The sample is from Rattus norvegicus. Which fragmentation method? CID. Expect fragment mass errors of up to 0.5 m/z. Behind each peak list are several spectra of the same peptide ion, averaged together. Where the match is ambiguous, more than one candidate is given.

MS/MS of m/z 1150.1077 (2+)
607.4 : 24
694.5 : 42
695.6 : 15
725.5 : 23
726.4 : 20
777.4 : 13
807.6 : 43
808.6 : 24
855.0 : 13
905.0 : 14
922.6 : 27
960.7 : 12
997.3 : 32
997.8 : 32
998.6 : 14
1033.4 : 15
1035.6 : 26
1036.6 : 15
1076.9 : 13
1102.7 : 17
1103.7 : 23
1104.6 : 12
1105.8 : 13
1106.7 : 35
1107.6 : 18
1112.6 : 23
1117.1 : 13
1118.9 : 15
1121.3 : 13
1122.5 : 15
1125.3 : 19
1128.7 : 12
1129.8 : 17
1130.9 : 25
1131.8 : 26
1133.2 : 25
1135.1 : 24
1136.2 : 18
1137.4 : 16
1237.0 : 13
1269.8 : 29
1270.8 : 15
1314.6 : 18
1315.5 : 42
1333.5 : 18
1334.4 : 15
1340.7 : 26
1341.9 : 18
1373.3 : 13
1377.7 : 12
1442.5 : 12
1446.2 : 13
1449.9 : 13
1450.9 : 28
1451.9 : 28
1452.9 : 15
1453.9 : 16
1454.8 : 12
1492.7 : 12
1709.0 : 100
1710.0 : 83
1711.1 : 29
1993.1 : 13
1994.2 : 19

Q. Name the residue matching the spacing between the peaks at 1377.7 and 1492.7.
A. The residue mass of aspartate (D) is 115.0, which matches the gap of 115.0.

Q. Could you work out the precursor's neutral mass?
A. 2298.201 Da [(m/z − 1.00728) × 2].

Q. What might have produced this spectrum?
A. SFQEVPSALAYALDISPVVHR
Estimated confidence: 99%
Could also be: -

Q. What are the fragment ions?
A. 607.4 is y_5, 694.5 is y_6, 695.6 is y_6 M+1, 807.6 is y_7, 808.6 is y_7 M+1, 855.0 is y_16^2+, 922.6 is y_8, 1033.4 is y_19^2+, 1035.6 is y_9, 1036.6 is y_9 M+1, 1106.7 is y_10, 1107.6 is y_10 M+1, 1269.8 is y_11, 1270.8 is y_11 M+1, 1340.7 is y_12, 1377.7 is b_13, 1453.9 is y_13, 1454.8 is y_13 M+1, 1492.7 is b_14, 1709.0 is y_16, 1710.0 is y_16 M+1

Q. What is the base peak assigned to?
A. You are looking at y_16 at m/z 1709.0, which corresponds to the last 16 residues (PSALAYALDISPVVHR), charge 1+.

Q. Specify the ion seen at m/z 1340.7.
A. m/z 1340.7 is y_12: the last 12 residues (AYALDISPVVHR), charge 1+.

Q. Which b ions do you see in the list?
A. b13 and b14.